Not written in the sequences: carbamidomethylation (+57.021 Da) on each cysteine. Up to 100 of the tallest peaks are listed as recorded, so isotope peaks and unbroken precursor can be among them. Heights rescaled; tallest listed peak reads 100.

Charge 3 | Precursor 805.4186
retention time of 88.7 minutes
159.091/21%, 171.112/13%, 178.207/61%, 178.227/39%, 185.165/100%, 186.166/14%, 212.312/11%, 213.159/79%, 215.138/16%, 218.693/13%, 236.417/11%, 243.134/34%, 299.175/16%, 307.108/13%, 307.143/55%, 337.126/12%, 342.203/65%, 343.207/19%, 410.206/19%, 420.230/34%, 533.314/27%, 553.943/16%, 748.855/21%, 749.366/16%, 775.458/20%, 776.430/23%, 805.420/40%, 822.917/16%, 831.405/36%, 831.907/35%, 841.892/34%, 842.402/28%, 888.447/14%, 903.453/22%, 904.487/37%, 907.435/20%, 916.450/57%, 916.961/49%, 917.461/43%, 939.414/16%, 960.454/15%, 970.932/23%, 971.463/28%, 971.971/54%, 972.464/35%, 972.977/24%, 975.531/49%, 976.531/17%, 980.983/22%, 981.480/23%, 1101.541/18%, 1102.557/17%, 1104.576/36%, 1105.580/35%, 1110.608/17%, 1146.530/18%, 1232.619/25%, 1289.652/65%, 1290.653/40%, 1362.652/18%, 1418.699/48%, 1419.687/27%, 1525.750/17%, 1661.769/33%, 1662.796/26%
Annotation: y_2 307.14 | y_3 420.23 | y_4 533.31 | y_5 775.46 | y_6 904.49 | y_7 975.53 | y_8 1104.58 | y_9 1232.62 | y_10 1289.65 | y_11 1418.70 | y_13 1661.77 | y_13 2+ 831.41 | y_15 2+ 916.45 | y_18 2+ 1101.54 | b_2 213.16 | b_3 342.20 | y_15-H2O 2+ 907.44 | y_16-H2O 2+ 971.46 | y_16-NH3 2+ 971.97 | a_2 185.17 | precursor 3+ 805.42 | internal GL 171.11 | internal LE-CO 215.14 | internal LE 243.13 | imm W 159.09 | a_2 iso1 186.17 | b_3 iso1 343.21 | y_13 2+ iso1 831.91 | y_16-NH3 2+ iso1 972.46 | y_7 iso1 976.53 | y_8 iso1 1105.58 | y_10 iso1 1290.65
Possible peptides:
1) VLELQGLGWEGQEAEK(+114.04)ILCK, 99%
Modifications: a diglycine remnant of ubiquitin on K16 | Elemental formula: C106H172N28O34S | Monoisotopic mass: 2413.2311 Da | Precursor mass error: +1.2 ppm | Residues the ladder does not order: V1-L2, L4-Q5, G6-L7, G8-W9, C19-K20

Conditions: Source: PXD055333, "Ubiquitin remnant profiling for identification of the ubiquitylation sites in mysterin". The sample originates from Homo sapiens. Recorded for this sample: strain: HEK293T; material: cells; genotype: mysterin RING finger mutant (H4014N) overexpression; extract: K-ε-GG ubiquitin remnant peptide enrichment. Peptides were produced with trypsin as the protease. MS/MS on Orbitrap Fusion Lumos, fragmentation by HCD.